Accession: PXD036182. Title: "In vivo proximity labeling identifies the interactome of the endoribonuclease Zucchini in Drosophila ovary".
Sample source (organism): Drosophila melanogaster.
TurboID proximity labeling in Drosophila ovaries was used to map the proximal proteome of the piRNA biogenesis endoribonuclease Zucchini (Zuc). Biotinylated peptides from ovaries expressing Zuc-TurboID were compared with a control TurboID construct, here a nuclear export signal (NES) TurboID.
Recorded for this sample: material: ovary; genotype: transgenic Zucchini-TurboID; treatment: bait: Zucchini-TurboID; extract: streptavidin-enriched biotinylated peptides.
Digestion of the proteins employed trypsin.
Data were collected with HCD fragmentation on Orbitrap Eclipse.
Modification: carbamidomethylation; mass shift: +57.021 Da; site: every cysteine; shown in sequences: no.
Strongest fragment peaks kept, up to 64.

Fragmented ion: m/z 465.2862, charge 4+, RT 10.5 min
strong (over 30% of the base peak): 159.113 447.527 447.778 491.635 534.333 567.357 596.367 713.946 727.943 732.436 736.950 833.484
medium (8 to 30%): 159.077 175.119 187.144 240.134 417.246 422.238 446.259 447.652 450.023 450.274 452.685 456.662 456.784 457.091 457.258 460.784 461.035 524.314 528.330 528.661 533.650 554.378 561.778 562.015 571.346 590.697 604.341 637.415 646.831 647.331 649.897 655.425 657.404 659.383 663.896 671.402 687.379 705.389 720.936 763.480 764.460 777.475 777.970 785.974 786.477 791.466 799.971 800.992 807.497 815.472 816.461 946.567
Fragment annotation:
y7 732.436
y8 833.484
y8++ 417.246
y9 946.567
y10++ 524.314
y14++ 736.950
y14+++ 491.635
y15++ 800.992
y15+++ 534.333
y16+++ 567.357
y17+++ 596.367
y17++++ 447.527
b2 159.077
b9++ 456.784
b14++ 720.936
b16++ 799.971
b16+++ 533.650
b17+++ 571.346
y6-H2O 657.404
y8-H2O 815.472
y8-NH3 816.461
y14-H2O++ 727.943
b3-H2O 240.134
b9-H2O++ 447.778
parent-H2O++++ 460.784
parent-NH3++++ 461.035
Assignment: ASVKARVVTITGTRGTLK
P(correct): 0.99
Lower-ranked matches: none close
Modifications: none
Molecular formula: C80H148N26O24
Theoretical neutral mass: 1857.1160 Da
Intensity explained: 57%
Bond coverage: 11 of 17
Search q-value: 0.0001
Source protein: Large ribosomal subunit protein uL6 (RpL9, P50882)
Protein's organism: Drosophila melanogaster
Neutral mass: 1857.116 Da
Order not fixed by the main ion series: A5-V8, G12-R14, G15-T16